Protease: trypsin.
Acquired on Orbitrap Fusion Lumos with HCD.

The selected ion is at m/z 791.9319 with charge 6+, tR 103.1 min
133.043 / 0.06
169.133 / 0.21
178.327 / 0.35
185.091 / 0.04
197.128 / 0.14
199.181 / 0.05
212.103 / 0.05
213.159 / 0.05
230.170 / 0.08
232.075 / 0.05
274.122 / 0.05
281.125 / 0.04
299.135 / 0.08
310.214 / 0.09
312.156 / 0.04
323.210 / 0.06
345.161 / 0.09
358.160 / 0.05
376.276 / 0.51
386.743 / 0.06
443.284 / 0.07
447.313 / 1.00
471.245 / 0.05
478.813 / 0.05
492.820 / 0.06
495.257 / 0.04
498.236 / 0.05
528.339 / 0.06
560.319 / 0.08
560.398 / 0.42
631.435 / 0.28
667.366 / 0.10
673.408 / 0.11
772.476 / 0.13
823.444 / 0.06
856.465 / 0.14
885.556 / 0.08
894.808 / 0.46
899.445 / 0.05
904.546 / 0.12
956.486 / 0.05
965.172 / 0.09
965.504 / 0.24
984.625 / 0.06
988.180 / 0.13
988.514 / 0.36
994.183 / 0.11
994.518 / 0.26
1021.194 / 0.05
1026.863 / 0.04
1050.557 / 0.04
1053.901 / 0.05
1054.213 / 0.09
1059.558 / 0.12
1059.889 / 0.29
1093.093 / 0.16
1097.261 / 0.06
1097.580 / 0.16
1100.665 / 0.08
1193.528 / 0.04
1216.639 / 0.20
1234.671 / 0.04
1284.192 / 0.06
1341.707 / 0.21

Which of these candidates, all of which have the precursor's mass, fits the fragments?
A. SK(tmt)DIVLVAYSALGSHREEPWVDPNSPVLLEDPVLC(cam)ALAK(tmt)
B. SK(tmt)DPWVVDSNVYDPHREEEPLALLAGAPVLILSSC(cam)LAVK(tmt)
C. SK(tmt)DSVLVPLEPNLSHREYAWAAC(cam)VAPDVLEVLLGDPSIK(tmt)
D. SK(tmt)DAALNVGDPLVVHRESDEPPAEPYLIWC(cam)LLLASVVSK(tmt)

SK(tmt)DIVLVAYSALGSHREEPWVDPNSPVLLEDPVLC(cam)ALAK(tmt) (A). Matched b and y ions by option: 26 for A, 2 for B, 2 for C and 3 for D.

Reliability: 0.99
Ions assigned:
133.043 Imm-C(cam)
169.133 PV-CO internal
185.091 SP internal
197.128 PV internal
212.103 PN internal
213.159 IV internal
230.170 tag ion
232.075 C(cam)A internal
274.122 LC(cam) internal
281.125 PNS-H2O internal
299.135 PNS internal
310.214 PVL internal
312.156 VDP internal
345.161 LC(cam)A internal
358.160 LED internal
376.276 y1
386.743 b5²⁺
443.284 b6²⁺
447.313 y2
471.245 LLED internal
492.820 b7²⁺
495.257 PNSPV internal
498.236 PWVD internal
528.339 b8²⁺
560.319 b3
560.398 y3
631.435 y4
667.366 PVLLED internal
673.408 b4
772.476 b5
823.444 b20³⁺
856.465 b21³⁺
885.556 b6
894.808 b22³⁺
904.546 y6
965.172 b24³⁺
965.504 b24³⁺ 13C
984.625 b7
994.183 b25³⁺
994.518 b25³⁺ 13C
1059.558 b27³⁺
1059.889 b27³⁺ 13C
1093.093 b18²⁺
1097.261 b28³⁺
1100.665 y8
1234.671 b20²⁺
1284.192 b21²⁺
1341.707 b22²⁺